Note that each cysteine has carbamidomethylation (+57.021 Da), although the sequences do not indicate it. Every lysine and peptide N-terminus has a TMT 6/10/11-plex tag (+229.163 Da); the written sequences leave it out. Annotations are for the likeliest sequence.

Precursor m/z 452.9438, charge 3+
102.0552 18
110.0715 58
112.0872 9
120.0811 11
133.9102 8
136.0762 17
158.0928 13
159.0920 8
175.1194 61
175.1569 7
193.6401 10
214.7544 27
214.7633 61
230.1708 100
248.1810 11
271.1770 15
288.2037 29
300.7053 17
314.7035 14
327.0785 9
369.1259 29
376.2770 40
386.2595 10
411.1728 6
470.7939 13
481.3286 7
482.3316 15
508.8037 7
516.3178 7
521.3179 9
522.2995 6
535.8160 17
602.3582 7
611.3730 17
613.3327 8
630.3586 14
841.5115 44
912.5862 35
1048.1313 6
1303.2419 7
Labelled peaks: y1 +R = 175.1194; y2 +L = 288.2037; y4 +VE = 516.3178; y5 +N = 630.3586; b1²⁺ +R = 193.6401; b3²⁺ +IE = 314.7035; b5 +VN = 841.5115; b6²⁺ +V = 470.7939; y1-NH3 = 158.0928; y2-NH3 = 271.1770; y5-NH3 = 613.3327; b2-NH3 = 482.3316; b3-NH3 = 611.3730; imm. E = 102.0552; imm. R-NH3 = 112.0872; tag ion = 230.1708
Top candidate: RIEVNVELR (confidence 0.99)
Modified residues: only the fixed ones
Elemental formula: C56[13C]4H106N17[15N]O17
Monoisotopic mass: 1355.8088 Da
Precursor error: +0.6 ppm
Share of listed intensity explained: 48%
Bonds covered: 7 of 8
From protein: Importin subunit alpha-1 (KPNA2, P52292)
Protein's organism: Homo sapiens
Precursor neutral mass: 1355.810 Da
Stretches of unproven order: I2-E3

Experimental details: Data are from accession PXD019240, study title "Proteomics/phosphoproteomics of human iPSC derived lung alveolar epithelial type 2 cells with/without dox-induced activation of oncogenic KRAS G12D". The sample analysed here came from Homo sapiens. Experimental condition: strain: iPSC line with NKX2-1 GFP and SFTPC tdTomato reporters; material: iPSC-derived alveolar epithelial type 2 cells; genotype: doxycycline-inducible KRAS G12D in AAVS1; extract: whole proteome; tmt mix: doxycycline vs vehicle. Proteins were proteolysed with trypsin. What were the spectra measured on? Q Exactive HF-X. Multiply charged fragments may be listed at their singly charged m/z, since the data were charge-deconvoluted.